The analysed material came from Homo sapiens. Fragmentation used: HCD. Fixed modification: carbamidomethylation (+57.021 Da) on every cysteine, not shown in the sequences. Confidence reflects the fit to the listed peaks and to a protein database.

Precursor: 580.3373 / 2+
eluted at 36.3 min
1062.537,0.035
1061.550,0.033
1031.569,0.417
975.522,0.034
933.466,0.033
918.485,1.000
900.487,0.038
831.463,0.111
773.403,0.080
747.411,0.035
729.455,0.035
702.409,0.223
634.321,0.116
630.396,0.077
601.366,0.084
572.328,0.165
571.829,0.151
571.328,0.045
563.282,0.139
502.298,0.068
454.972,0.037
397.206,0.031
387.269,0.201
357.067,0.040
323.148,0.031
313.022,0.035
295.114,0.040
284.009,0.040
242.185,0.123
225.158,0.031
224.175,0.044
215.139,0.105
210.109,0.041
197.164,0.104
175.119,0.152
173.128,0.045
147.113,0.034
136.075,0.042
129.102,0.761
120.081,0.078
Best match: KLSETVDLVR
Match confidence: firm, 99%
Monoisotopic mass: 1158.6608 Da; Source protein: Bombesin receptor-activated protein C6orf89 (C6orf89, Q6UWU4); Order not fixed by the main ion series: L8-V9
Annotation: 175.119 = y(1), 224.175 = b(2)-H2O, 225.158 = b(2)-NH3, 242.185 = b(2), 387.269 = y(3), 502.298 = y(4), 571.328 = precursor-H2O++, 571.829 = precursor-NH3++, 572.328 = precursor-NH3++ 13C, 601.366 = y(5), 702.409 = y(6), 773.403 = b(7), 831.463 = y(7), 918.485 = y(8), 1031.569 = y(9)